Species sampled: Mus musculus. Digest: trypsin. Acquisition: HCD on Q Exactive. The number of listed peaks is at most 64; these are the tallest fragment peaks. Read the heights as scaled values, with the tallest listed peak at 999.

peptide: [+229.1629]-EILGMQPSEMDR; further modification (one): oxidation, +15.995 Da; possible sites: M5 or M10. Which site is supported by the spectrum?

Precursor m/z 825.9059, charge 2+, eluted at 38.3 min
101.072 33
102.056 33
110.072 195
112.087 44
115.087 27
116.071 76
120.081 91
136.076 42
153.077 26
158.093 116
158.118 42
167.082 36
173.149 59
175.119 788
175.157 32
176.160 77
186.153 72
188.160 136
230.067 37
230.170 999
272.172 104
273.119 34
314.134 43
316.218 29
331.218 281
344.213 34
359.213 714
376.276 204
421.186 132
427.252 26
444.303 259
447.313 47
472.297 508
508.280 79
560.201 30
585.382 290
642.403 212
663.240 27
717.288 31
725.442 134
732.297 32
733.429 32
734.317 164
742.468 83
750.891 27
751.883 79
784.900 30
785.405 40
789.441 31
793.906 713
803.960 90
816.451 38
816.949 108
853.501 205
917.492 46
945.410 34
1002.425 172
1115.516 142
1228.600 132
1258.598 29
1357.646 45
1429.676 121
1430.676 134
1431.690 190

The modification is placed on M5, which gives [+229.1629]-EILGM[+15.9949]QPSEMDR. The ions y(3) at 421.186, y(6) at 734.317 and b(6) at 917.492 fit M5 and not M10.

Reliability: 0.99
Identified fragments: immonium Q 101.072, immonium E 102.056, immonium R-NH3 112.087, y(1)-NH3 158.093, y(1) 175.119, cleaved tag 230.170, y(2)-NH3 273.119, int(PSE) 314.134, a(1) 331.218, b(1) 359.213, y(3) 421.186, a(2) 444.303, b(2) 472.297, int(PSEMD) 560.201, b(3) 585.382, b(4) 642.403, y(6)-NH3 717.288, b(5)-CH4SO 725.442, y(6) 734.317, b(5) 789.441, precursor-CH4SO 2+ 793.906, b(6)-CH4SO 853.501, b(6) 917.492, y(8)-CH4SO 945.410, y(10)-CH4SO 1115.516, y(11)-CH4SO 1228.600